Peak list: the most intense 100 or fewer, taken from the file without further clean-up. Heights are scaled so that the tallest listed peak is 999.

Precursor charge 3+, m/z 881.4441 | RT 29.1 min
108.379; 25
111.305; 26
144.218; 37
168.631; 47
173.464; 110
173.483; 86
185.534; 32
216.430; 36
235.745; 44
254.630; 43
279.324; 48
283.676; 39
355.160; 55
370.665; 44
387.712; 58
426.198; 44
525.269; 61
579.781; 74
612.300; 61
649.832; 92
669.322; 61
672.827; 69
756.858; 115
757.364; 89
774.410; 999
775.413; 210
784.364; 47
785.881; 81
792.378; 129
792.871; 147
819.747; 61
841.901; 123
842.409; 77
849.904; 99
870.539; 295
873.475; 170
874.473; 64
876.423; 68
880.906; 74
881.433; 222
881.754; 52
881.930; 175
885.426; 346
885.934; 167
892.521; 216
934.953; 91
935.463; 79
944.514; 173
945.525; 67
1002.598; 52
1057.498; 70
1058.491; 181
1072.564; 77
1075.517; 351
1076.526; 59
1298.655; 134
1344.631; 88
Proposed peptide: SVPIHNTHTVEEPEQAVPNVSTTR
Posterior probability: 60%
Competing matches: something unlisted, 40%
Neutral mass: 2641.310 Da
What each peak is:
355.160: int(PEQ)
387.712: y(7)^2
426.198: int(PEQA)
649.832: y(12)^2
672.827: b(12)^2
774.410: y(7)
775.413: y(7) isotope
785.881: b(14)^2
849.904: b(15)^2
873.475: y(8)
874.473: y(8) isotope
876.423: b(16)-H2O^2
885.426: b(16)^2
885.934: b(16)^2 isotope
934.953: b(17)^2
944.514: y(9)
945.525: y(9) isotope
1072.564: y(10)
1298.655: y(12)
1344.631: b(12)

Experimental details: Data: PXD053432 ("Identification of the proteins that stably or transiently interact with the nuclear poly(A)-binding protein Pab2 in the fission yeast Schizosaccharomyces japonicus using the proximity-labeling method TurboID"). Biological source: Schizosaccharomyces japonicus. Recorded for this sample: material: vegetative cells; genotype: Pab2-TurboID fusion; treatment: bait: Pab2-TurboID proximity labeling; extract: streptavidin enrichment of biotinylated proteins. Peptides were produced with trypsin as the protease. The fragmentation method was HCD, and the measurements were made on Orbitrap Fusion.